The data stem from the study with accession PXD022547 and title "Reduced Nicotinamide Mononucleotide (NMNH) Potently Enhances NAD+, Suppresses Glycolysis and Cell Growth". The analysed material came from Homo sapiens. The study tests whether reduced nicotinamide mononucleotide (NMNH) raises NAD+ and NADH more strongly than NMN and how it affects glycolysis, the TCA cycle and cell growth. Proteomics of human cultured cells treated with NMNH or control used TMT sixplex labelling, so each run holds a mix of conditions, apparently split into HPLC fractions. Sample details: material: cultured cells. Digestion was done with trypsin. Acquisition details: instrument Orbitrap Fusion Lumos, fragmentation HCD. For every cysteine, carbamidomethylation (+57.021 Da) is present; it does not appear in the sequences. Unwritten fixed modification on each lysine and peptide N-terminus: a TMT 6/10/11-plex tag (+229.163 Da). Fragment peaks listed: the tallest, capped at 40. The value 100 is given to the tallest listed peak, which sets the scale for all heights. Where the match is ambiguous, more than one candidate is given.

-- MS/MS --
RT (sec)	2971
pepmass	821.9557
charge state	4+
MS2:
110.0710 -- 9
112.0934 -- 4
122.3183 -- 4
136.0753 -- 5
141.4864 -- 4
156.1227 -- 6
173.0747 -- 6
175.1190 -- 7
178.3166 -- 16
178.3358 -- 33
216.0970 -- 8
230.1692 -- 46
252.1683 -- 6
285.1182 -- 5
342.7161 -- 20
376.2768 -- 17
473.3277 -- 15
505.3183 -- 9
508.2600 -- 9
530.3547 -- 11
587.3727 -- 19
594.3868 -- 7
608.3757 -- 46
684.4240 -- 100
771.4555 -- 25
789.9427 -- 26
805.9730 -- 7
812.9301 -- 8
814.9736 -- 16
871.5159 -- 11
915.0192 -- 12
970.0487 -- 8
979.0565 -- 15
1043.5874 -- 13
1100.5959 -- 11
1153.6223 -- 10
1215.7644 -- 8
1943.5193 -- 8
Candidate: SVSNLQKPTQSISQENTNSVPGGPK
Conf.: high
Molecular formula: C132[13C]12H241N36[15N]3O47 | Explained intensity: 69% | Bonds covered: 13 of 24 | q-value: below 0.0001 | Measured neutral mass: 3283.794 Da | Residues the ladder does not order: S1-K7, P8-Q10, T17-V20
Peak identities: internal-QS (216.0970); cleaved tag (230.1692); y5(2+) (342.7161); y1 (376.2768); y2 (473.3277); y3 (530.3547); y4 (587.3727); b7(2+) (608.3757); y5 (684.4240); b10(2+) (771.4555); b11-H2O(2+) (805.9730); b11(2+) (814.9736); b12(2+) (871.5159); b13(2+) (915.0192); b14-H2O(2+) (970.0487); b14(2+) (979.0565); b15(2+) (1043.5874); b16(2+) (1100.5959); b7 (1215.7644)